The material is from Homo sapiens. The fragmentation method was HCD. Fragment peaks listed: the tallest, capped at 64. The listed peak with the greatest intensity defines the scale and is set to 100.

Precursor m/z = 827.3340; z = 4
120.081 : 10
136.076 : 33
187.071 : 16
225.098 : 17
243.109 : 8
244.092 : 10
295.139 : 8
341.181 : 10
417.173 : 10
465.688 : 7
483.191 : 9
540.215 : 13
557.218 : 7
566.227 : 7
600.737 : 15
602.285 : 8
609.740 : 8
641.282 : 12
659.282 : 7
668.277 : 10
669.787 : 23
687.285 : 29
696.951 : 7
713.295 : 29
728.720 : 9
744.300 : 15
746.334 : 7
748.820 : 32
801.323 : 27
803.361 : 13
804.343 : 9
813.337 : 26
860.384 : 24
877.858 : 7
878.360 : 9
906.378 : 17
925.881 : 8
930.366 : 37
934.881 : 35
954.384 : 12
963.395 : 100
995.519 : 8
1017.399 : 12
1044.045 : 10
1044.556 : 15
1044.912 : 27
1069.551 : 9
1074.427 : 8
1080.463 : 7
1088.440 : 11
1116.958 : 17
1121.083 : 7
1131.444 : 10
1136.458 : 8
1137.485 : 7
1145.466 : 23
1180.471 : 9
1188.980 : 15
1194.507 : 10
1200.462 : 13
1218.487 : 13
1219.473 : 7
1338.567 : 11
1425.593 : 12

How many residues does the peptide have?
Number of residues: 39.

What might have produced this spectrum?
SHGGGSGFGGESGGSYGGGEEASGSGGGYGGGSGKSSHS (prob. 99%)

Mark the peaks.
y2: 243.109
y4: 417.173
y6: 602.285
y8: 746.334
y9: 803.361
y10: 860.384
y12: 1080.463
y13: 1137.485
y14: 1194.507
y15^2: 641.282
y16: 1338.567
y16^2: 669.787
y17: 1425.593
y17^2: 713.295
y18^2: 748.820
y19^2: 813.337
y20^2: 877.858
y21^2: 906.378
y22^2: 934.881
y23^2: 963.395
y24^2: 1044.912
y24^3: 696.951
y25^2: 1088.440
y26^2: 1116.958
y27^2: 1145.466
y28^2: 1188.980
b2: 225.098
b6: 483.191
b7: 540.215
b8: 687.285
b9: 744.300
b10: 801.323
b11: 930.366
b11^2: 465.688
b12: 1017.399
b13: 1074.427
b14: 1131.444
b14^2: 566.227
b15: 1218.487
b15^2: 609.740
y19-H2O^2: 804.343
y22-H2O^2: 925.881
y23-H2O^2: 954.384
y27-H2O^2: 1136.458
y28-NH3^2: 1180.471
b14-H2O^2: 557.218
b15-H2O: 1200.462
b15-H2O^2: 600.737
internal-GE: 187.071
internal-GGE: 244.092
imm(F): 120.081
imm(Y): 136.076
y20^2 isotope: 878.360

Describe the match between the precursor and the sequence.
The mass error is -1.4 ppm, as the calculated m/z is 827.3351.